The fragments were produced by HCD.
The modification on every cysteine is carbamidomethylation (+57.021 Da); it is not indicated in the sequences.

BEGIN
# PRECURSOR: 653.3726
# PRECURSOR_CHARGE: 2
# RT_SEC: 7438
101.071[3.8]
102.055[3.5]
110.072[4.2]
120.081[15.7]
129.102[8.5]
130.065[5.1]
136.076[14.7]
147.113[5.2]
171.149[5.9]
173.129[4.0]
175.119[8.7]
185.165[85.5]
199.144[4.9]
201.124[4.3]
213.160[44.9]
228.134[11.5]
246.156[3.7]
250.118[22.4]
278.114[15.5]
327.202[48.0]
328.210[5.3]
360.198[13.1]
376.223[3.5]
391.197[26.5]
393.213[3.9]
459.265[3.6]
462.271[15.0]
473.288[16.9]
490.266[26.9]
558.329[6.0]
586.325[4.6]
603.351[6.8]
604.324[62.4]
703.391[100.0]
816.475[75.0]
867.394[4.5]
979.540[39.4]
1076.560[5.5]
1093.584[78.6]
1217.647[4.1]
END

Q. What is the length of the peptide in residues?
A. Residues: 11.

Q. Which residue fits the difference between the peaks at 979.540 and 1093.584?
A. The spacing of 114.044 matches asparagine (N), whose residue mass is 114.043.

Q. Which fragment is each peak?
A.
imm. Y 136.08
y1 175.12
a2 185.17
b2 213.16
int(IN) 228.13
y2 246.16
int(NY-CO) 250.12
int(NY) 278.11
b3 327.20
y3 360.20
int(YLV) 376.22
int(INY) 391.20
a4 462.27
b4 490.27
b5-NH3 586.33
b5 603.35
y5 604.32
y6 703.39
y7 816.48
y8 979.54
y9-NH3 1076.56
y9 1093.58

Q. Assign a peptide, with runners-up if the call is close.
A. VINYLVMLNAR
Conf.: 99%

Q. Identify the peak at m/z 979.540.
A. m/z 979.540 is due to y8, that is, the last 8 residues (YLVMLNAR), charge 1+.

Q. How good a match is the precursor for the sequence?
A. The theoretical value, m/z 653.3710, yields a relative error of +2.4 ppm.